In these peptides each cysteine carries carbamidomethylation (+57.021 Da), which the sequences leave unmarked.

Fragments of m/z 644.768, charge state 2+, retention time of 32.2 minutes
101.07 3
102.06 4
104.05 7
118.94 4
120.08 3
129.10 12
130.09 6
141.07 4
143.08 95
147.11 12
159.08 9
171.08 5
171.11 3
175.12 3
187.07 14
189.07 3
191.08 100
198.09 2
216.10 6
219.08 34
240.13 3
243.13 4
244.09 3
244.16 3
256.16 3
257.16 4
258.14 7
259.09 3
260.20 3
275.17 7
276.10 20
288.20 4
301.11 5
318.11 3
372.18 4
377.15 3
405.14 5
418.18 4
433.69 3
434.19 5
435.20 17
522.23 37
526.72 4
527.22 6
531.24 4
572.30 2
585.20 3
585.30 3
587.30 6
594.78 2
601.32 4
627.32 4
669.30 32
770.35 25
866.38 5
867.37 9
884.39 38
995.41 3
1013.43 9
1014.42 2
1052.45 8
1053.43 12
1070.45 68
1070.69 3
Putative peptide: SMGENTFSCQK (0.99)
Mods: only the fixed ones
Cleavages seen: 9 of 10
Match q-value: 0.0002
Labelled peaks:
immonium Q	101.07
immonium E	102.06
immonium M	104.05
immonium F	120.08
y1-H2O	129.10
y1-NH3	130.09
y1	147.11
int. GE-CO	159.08
int. GE	187.07
int. MG	189.07
a2	191.08
int. NT-H2O	198.09
int. NT	216.10
b2	219.08
int. EN	244.09
y2-H2O	257.16
y2-NH3	258.14
y2	275.17
b3	276.10
int. GEN	301.11
int. MGE	318.11
a4	377.15
b4	405.14
y3-NH3	418.18
y7-H2O(2+)	433.69
y7-NH3(2+)	434.19
y3	435.20
y4	522.23
y9-H2O(2+)	526.72
y9-NH3(2+)	527.22
y5	669.30
y6	770.35
y7-H2O	866.38
y7-NH3	867.37
y7	884.39
y8	1013.43
y9-H2O	1052.45
y9-NH3	1053.43
y9	1070.45

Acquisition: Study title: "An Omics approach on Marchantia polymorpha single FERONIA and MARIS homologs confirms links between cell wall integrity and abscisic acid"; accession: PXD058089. The specimen is from Marchantia polymorpha. Sample details: run type: fraction series; material: thallus with rhizoids; pooled conditions: Tak-1, Tak-2, Mpfer-1, Mpmri-1; extract: strong cation exchange fractionation; fraction: SCX fraction 5. The digest was prepared with trypsin. Instrument and fragmentation method: Q Exactive Plus, HCD.